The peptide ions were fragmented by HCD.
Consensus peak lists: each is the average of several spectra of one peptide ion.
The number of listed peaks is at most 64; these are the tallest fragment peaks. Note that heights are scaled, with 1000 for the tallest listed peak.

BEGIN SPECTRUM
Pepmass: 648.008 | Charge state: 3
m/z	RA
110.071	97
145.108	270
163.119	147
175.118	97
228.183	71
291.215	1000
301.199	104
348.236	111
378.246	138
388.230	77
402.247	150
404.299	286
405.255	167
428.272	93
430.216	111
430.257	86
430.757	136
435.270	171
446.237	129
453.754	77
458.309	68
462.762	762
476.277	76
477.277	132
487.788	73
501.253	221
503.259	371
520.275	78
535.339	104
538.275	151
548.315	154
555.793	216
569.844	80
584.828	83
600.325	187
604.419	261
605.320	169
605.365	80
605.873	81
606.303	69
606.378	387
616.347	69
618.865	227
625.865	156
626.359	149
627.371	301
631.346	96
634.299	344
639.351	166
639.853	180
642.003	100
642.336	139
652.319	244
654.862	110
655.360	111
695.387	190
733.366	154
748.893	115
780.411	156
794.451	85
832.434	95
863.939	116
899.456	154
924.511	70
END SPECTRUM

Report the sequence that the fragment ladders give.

Neutral mass 1941.002 Da (precursor m/z 648.008, 3+).

Take water plus a proton (19.018) as the start and read the y series from the C-terminus:
y1 291.215: +272.197 = K(+144.10)
y2 378.246: +87.031 = S
y ion 538.275: +160.029 = a gap that fits C + G (order open)
y ion 652.319: +114.044 = N
y ion 924.511: +272.192 = K(+144.10)
What is left from the last y ion to MH+: 1017.50 = a gap, left open

The b ions, taken from the N-terminus, build up from a proton (1.007):
b ion 446.237: +445.230 = a gap, left open
b ion 503.259: +57.022 = G
b ion 634.299: +131.040 = M
b ion 733.366: +99.067 = V
b ion 832.434: +99.068 = V

b 832.434 plus y 924.511 differs from the neutral mass plus two protons by 186.07 = a gap that fits W, or A + D, or E + G (order open)

That gives [445.230]GMVV[186.07]K[+144.1021]N[160.029]SK[+144.1021]; these steps do not settle the rest.

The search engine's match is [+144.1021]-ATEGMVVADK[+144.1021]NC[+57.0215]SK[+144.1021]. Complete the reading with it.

[+144.1021]-ATE accounts for the 445.230 gap (calc. 445.229).
AD accounts for the 186.07 gap (calc. 186.064).
C[+57.0215] accounts for the 160.029 gap (calc. 160.031).
The peptide's calculated mass is 1941.003 Da.

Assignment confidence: 0.99
Marked peaks:
* 291.215 = y1
* 462.762 = y5^2+
* 503.259 = b4
* 634.299 = b5
* 145.108 = cleaved tag
* 652.319 = y4
* 555.793 = y7^2+
* 733.366 = b6
* 538.275 = y3
* 642.336 = prec-17^3+
* 378.246 = y2
* 446.237 = b3
* 863.939 = y13^2+
* 748.893 = y11^2+
* 655.360 = y9^2+ isotope
* 654.862 = y9^2+
* 642.003 = prec-18^3+
* 832.434 = b7
* 520.275 = y6^2+
* 453.754 = y5-18^2+
* 388.230 = internal-DK[+144.1021]
* 924.511 = y5
* 606.303 = a5